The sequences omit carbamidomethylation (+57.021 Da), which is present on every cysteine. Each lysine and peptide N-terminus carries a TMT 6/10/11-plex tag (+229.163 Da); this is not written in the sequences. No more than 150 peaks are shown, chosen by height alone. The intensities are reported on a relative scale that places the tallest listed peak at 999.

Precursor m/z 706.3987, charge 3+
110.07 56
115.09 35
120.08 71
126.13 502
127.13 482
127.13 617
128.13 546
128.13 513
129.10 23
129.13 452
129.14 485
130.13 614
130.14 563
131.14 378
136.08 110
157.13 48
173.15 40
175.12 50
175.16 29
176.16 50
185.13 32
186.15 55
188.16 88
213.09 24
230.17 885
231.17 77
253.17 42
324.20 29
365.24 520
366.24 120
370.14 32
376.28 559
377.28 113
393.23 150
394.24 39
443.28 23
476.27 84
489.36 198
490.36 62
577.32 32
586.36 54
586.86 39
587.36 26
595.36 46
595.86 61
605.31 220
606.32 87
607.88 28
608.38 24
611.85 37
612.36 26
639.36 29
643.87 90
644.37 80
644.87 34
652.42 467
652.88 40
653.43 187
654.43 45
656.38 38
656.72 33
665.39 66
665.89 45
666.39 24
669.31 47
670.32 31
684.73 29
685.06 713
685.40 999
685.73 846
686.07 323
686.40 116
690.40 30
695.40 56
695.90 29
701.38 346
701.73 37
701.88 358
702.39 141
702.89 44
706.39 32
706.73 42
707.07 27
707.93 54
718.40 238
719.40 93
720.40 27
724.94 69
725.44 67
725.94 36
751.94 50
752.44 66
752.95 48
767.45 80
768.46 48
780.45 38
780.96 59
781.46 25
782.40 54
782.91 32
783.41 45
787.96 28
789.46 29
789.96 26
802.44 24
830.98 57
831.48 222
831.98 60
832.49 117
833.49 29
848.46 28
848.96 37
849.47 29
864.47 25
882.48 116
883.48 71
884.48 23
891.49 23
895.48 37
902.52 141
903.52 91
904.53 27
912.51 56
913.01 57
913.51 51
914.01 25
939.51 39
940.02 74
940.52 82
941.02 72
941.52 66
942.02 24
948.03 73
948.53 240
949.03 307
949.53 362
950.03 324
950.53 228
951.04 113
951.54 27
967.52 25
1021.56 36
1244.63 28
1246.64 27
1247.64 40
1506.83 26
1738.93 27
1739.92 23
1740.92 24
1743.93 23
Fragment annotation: y1+ +K at 376.28, y2+ +I at 489.36, y3+ +Y at 652.42, y4+ +D at 767.45, y5+ +D at 882.48, y8++ +ALR at 611.85, y10++ +LL at 724.94, y11++ +E at 789.46, b1+ +Y at 393.23, b3+ +M[Oxidation]E at 669.31, b4+ +L at 782.40, b5+ +L at 895.48, y5-H2O+ at 864.47, y6-NH3+ at 1021.56, y11-H2O++ at 780.45, b2-CH4SO+ at 476.27, b3-CH4SO+ at 605.31, b4-CH4SO+ at 718.40, b5-CH4SO+ at 831.48, b6-CH4SO+ at 902.52, a1+ at 365.24, prec-CH4SO+++ at 685.06, prec+++ at 706.39, imm Y at 136.08, cleaved tag at 230.17, tag reporter at 126.13, tag reporter at 127.13, tag reporter at 127.13, tag reporter at 128.13, tag reporter at 128.13, tag reporter at 129.13, tag reporter at 129.14, tag reporter at 130.13, tag reporter at 130.14, tag reporter at 131.14, cleaved tag isotope at 231.17, a1+ isotope at 366.24, y1+ isotope at 377.28, b1+ isotope at 394.24, y2+ isotope at 490.36, b3-CH4SO+ isotope at 606.32, y8++ isotope at 612.36, y3+ isotope at 653.43, y3+ 2nd isotope at 654.43, b3+ isotope at 670.32, prec-CH4SO+++ isotope at 685.40, prec-CH4SO+++ 2nd isotope at 685.73, prec-CH4SO+++ 3rd isotope at 686.07, prec+++ isotope at 706.73, prec+++ 2nd isotope at 707.07, b4-CH4SO+ isotope at 719.40, b4-CH4SO+ 2nd isotope at 720.40, y10++ isotope at 725.44, y10++ 2nd isotope at 725.94, y4+ isotope at 768.46, y11-H2O++ isotope at 780.96, y11-H2O++ 2nd isotope at 781.46, y11++ isotope at 789.96, b5-CH4SO+ isotope at 832.49, b5-CH4SO+ 2nd isotope at 833.49, y5+ isotope at 883.48, y5+ 2nd isotope at 884.48, b6-CH4SO+ isotope at 903.52, b6-CH4SO+ 2nd isotope at 904.53
Top hit: YM[Oxidation]ELLALRDDYIK
P(correct): 99%
Modifications: oxidation on M2
Elemental formula: C91[13C]8H159N19[15N]2O27S
Monoisotopic mass: 2116.1644 Da
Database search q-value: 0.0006
Organism: Mus musculus

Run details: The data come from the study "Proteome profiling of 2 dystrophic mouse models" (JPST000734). organism=Mus musculus. Experimental condition: strain: C57BL/6 background; material: tibialis anterior muscle; health: mixed: healthy and Duchenne muscular dystrophy models; time: 80 weeks of age; multiplexed genotypes: wild type, mdx, mdx52 (3 mice each); fraction: IEF fraction 49. Proteins were proteolysed with trypsin. Fragmentation was carried out by HCD, with Q Exactive as the instrument.